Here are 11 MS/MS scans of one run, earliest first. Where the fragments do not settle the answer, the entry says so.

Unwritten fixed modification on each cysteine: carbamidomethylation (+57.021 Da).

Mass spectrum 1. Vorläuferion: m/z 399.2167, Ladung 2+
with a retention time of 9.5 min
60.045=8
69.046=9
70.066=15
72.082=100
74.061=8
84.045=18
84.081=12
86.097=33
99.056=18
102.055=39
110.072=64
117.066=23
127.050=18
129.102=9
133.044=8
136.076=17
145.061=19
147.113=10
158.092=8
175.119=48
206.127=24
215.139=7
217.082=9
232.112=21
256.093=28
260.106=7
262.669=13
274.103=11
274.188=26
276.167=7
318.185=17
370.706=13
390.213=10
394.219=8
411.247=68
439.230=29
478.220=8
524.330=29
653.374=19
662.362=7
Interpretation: GSEIHVR, firm, 99%
Ion assignments: S immonium (60.05) | V immonium (72.08) | E-H2O immonium (84.05) | L/I immonium (86.10) | E immonium (102.06) | H immonium (110.07) | a2 (117.07) | b2-H2O (127.05) | b2 (145.06) | y1-NH3 (158.09) | y1 (175.12) | int(SE) (217.08) | b3-H2O (256.09) | y4(2+) (262.67) | b3 (274.10) | y2 (274.19) | y5-H2O(2+) (318.19) | y6(2+) (370.71) | p-H2O(2+) (390.21) | y3-NH3 (394.22) | y3 (411.25) | y4 (524.33) | y5 (653.37)

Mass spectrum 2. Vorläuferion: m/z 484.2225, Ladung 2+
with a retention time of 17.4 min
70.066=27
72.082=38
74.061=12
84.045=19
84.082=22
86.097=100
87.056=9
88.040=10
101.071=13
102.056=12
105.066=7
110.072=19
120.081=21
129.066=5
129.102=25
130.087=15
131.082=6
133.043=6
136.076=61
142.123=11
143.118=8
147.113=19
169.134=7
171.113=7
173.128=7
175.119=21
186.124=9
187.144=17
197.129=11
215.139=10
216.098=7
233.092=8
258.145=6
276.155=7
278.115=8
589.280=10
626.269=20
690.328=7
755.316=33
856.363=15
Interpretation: YNTPSEEK, fair, 75%
Ion assignments: P immonium (70.07) | T immonium (74.06) | E-H2O immonium (84.05) | K-NH3 immonium (84.08) | N immonium (87.06) | E immonium (102.06) | y1-H2O (129.10) | y1-NH3 (130.09) | Y immonium (136.08) | y1 (147.11) | y2-H2O (258.15) | y2 (276.16) | b2 (278.12) | y5 (589.28) | y6 (690.33)

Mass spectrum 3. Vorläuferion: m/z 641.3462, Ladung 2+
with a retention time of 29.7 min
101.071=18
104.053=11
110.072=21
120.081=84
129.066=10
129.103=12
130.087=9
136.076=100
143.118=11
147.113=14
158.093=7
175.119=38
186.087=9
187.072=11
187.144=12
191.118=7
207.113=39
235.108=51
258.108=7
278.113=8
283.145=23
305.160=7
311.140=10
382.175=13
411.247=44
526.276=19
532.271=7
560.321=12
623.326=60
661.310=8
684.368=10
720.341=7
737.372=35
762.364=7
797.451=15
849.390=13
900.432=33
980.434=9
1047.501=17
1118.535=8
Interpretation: GAGEAVIHDVSVK, fair, 75%
Ion assignments: a2 (101.07) | H immonium (110.07) | b2 (129.07) | y1-H2O (129.10) | y1-NH3 (130.09) | y1 (147.11) | a3 (158.09) | b3 (186.09) | y6 (684.37) | y7 (797.45)

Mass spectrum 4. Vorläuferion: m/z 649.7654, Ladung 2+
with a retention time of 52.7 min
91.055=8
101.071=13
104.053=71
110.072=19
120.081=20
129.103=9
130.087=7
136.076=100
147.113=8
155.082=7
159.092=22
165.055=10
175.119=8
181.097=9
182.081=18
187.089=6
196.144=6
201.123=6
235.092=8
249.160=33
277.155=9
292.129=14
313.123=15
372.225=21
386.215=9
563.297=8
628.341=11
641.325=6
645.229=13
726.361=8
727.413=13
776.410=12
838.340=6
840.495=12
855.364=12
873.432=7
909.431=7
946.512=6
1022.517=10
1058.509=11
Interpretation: TCDPNGPLMMY, good, 85%
Ion assignments: M immonium (104.05) | Y immonium (136.08) | y1 (182.08) | y2 (313.12) | b6 (645.23) | b8-NH3 (838.34) | b8 (855.36)

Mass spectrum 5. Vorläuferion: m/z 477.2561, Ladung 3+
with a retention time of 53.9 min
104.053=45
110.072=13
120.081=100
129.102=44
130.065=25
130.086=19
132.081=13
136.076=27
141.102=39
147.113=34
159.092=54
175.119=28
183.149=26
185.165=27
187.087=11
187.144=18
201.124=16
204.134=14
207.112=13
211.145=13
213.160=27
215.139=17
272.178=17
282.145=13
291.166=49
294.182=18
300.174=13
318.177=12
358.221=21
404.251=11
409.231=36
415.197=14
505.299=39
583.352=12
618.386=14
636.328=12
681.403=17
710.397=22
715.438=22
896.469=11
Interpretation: FLKCAEKYVSGK, fair, 80%
Ion assignments: F immonium (120.08) | y1-H2O (129.10) | y1-NH3 (130.09) | Y immonium (136.08) | y1 (147.11) | y2 (204.13) | y3 (291.17) | y6 (681.40)

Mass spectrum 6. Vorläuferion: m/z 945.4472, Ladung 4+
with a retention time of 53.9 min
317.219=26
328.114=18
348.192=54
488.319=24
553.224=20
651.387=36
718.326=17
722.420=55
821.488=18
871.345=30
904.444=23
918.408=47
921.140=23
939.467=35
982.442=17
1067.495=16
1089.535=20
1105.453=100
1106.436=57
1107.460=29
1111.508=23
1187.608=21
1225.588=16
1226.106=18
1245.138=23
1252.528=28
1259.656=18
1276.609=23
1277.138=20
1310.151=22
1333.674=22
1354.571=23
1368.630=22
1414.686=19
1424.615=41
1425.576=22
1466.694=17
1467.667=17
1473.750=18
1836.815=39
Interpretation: TFVVNTNAPLHSNGFDVQPSAGVATFPHCSNYGDR via the M+2 peak, tentative, 45%; alternatively TFVVNTNAPLHSN[+0.9840]GFDVQPSAGVATFPHCSNYGDR via the M+1 peak, speculative, 10%
Ion assignments (first sequence): b3 (348.19) | y9(2+) (553.22) | y7 (871.35) | y17(2+) (918.41) | y18(2+) (982.44) | y9 (1105.45) | y10 (1252.53) | y12 (1424.62)

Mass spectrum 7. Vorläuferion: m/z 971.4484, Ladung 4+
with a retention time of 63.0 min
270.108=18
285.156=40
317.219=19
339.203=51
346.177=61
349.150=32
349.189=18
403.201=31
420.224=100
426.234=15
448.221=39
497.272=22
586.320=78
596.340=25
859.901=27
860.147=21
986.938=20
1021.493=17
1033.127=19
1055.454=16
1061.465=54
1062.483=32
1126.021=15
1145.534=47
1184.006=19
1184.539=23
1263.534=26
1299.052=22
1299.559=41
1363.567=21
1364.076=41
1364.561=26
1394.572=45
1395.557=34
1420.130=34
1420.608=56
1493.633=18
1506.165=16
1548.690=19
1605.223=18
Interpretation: AGVGYPQLSAVLECADAAHGLN[+0.9840]GHVMSDGGCSNPGDVAK, fair, 75%; alternatively AGVGYPQLSAVLECADAAHGLNGHVMSDGGCSNPGDVAK via the M+1 peak, speculative, 10%
Ion assignments (first sequence): int(PGD) (270.11) | b4 (285.16) | y3 (317.22) | int(PQL) (339.20) | a5 (420.22) | int(PQLS) (426.23) | b5 (448.22) | int(PQLSA) (497.27) | y6 (586.32) | int(PQLSAV) (596.34) | y20(2+) (986.94) | y31(3+) (1033.13) | y21(2+) (1055.45) | y11 (1061.47) | y24(2+) (1184.01) | y13 (1263.53) | y26(2+) (1299.56) | y27(2+) (1364.08) | y14 (1394.57) | y28(2+) (1420.61) | y15 (1493.63) | b31(2+) (1548.69)

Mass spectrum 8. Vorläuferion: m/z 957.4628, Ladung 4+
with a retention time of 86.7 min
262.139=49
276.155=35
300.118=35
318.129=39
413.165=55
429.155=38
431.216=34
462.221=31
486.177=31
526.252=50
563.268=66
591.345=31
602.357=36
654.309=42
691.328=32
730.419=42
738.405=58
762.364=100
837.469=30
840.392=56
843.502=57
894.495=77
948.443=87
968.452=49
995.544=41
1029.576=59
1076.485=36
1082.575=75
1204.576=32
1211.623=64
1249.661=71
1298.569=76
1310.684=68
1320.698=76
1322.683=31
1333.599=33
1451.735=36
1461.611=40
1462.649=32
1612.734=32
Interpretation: ILEFAEVHQNACAEYGPCGNLMAGYWLQNLIDK via the M+2 peak, good, 85%
Ion assignments: y2 (262.14) | int(PCGN) (429.16) | y5 (602.36) | y6 (730.42) | y7 (843.50) | y16(2+) (948.44) | y8 (1029.58) | y10 (1249.66) | y11 (1320.70) | y12 (1451.74) | b14 (1612.73)

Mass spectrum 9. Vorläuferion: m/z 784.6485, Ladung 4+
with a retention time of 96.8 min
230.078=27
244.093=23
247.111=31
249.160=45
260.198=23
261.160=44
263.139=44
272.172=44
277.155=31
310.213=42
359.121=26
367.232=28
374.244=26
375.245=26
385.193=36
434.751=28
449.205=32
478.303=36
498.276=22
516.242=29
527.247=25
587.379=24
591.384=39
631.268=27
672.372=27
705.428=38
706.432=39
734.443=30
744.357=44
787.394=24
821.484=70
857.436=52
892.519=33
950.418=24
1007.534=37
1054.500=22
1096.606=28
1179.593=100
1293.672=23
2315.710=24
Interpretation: GMPVLPALNYLDLSDNELGDDASFDVLIK via the M+1 peak, good, 90%
Ion assignments: y2 (260.20) | int(PVL) (310.21) | int(DNE) (359.12) | b4 (385.19) | int(SFDV) (449.21) | int(PVLPA) (478.30) | b5 (498.28) | y5 (587.38) | int(PVLPAL) (591.38) | int(PALNYL) (672.37) | y6 (734.44) | y7 (821.48) | y8 (892.52) | y9 (1007.53) | y11 (1179.59)

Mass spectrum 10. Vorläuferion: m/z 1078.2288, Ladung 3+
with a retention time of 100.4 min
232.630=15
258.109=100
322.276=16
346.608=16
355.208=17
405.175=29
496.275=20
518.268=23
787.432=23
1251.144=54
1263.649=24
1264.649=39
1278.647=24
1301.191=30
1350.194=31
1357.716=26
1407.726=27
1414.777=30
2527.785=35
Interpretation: DAAFLNVGSLELAANHNITQVVDILEEHAK via the M+1 peak, tentative, 60%
Ion assignments: b3 (258.11) | y3 (355.21) | b4 (405.18) | b5 (518.27) | y23(2+) (1251.14) | y11-NH3 (1263.65) | y11-NH3 13C (1264.65) | b25-H2O(2+) (1301.19) | y25(2+) (1357.72)

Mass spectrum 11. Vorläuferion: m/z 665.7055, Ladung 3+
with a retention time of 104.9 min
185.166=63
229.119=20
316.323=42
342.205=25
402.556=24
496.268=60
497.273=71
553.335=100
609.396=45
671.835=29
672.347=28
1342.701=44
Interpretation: unknown

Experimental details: The protein sample was treated with trypsin for digestion. The method of fragmentation was HCD.